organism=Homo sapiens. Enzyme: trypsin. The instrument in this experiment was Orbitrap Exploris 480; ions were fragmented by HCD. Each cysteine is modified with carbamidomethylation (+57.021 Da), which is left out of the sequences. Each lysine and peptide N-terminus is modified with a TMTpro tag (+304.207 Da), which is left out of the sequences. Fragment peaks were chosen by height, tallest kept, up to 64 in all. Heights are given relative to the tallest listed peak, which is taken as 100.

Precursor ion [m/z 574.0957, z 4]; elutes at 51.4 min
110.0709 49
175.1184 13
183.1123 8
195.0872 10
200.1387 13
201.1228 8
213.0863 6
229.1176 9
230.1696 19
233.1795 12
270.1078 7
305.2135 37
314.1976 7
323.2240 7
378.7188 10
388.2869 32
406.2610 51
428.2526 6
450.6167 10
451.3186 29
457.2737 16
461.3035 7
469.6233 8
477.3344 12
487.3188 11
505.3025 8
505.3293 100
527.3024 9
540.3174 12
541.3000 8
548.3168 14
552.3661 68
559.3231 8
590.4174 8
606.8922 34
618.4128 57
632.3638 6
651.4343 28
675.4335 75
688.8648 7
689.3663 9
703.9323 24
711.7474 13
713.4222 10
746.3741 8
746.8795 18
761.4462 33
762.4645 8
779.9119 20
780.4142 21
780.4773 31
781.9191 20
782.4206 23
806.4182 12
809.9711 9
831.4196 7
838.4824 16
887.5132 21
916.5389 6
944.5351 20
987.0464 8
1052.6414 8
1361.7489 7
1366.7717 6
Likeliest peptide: TVIGPDGHKEVTK 99%
Modified residues: only the fixed ones
Formula: C84[13C]21H176N20[15N]6O29
Monoisotopic mass: 2292.3623 Da
Intensity explained: 70%
Bond coverage: 12 of 12
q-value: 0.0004
Residues the ladder does not order: none
Fragment assignments: y1+ at 451.3186, y2+ at 552.3661, y3+ at 651.4343, y4+ at 780.4773, y5++ at 606.8922, y6+++ at 450.6167, y7++ at 703.9323, y7+++ at 469.6233, y8++ at 761.4462, y9++ at 809.9711, y9+++ at 540.3174, y10++ at 838.4824, y10+++ at 559.3231, b1+ at 406.2610, b2+ at 505.3293, b3+ at 618.4128, b4+ at 675.4335, b6+ at 887.5132, b7+ at 944.5351, b8++ at 541.3000, b9+++ at 505.3025, b10+++ at 548.3168, y4-H2O+ at 762.4645, b2-H2O+ at 487.3188, a2+ at 477.3344, a3+ at 590.4174, a7+ at 916.5389, VT-H2O internal at 183.1123, GH internal at 195.0872, VT internal at 201.1228, PD internal at 213.0863, EV internal at 229.1176, GPD internal at 270.1078, Imm-H at 110.0709, tag ion at 305.2135